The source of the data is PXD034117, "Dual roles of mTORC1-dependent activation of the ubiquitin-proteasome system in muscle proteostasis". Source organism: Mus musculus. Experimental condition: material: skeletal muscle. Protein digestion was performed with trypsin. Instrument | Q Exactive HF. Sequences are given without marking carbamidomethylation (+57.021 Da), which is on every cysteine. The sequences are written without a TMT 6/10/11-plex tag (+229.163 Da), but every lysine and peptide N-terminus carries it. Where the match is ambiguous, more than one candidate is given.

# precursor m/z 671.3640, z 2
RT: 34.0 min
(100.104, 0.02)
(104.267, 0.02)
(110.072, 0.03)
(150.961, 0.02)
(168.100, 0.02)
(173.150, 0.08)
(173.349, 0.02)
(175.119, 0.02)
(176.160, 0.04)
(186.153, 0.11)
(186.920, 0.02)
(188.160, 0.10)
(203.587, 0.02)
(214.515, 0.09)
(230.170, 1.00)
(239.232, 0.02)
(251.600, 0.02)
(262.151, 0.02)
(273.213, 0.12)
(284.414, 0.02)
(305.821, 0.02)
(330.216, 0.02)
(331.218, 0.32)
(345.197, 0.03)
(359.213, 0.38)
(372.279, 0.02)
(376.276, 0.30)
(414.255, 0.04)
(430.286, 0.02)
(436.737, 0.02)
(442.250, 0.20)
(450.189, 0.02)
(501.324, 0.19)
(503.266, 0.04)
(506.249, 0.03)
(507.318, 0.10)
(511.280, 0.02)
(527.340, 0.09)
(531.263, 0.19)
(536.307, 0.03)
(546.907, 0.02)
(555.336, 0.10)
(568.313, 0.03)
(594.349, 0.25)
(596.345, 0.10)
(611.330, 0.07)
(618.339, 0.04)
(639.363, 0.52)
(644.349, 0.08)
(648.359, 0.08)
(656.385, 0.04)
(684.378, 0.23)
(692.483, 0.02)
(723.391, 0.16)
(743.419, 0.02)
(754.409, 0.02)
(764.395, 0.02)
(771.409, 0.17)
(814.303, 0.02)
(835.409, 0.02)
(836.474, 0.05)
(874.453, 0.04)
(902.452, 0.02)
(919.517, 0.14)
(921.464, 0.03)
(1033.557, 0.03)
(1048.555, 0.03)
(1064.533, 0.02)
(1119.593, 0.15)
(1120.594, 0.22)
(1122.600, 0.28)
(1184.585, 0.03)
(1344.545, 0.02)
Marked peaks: {"y_1": 376.28, "y_2": 507.32, "y_3": 594.35, "y_4": 723.39, "y_5": 836.47, "b_1": 359.21, "b_2": 506.25, "b_5": 835.41, "y_6-CH4SO": 919.52, "b_2-CH4SO": 442.25, "b_3-CH4SO": 555.34, "b_4-CH4SO": 684.38, "b_5-CH4SO": 771.41, "b_6-CH4SO": 902.45, "a_1": 331.22, "parent-CH4SO++": 639.36, "whole tag": 230.17}
Ranked matches:
  EM(ox)IESMK	99%
Formula: C51[13C]8H102N10[15N]2O18S2
Calculated mass: 1340.7086 Da
Matched intensity: 57%
Source protein: NAD(P) transhydrogenase, mitochondrial (Nnt, Q61941)
Position in protein: 332-338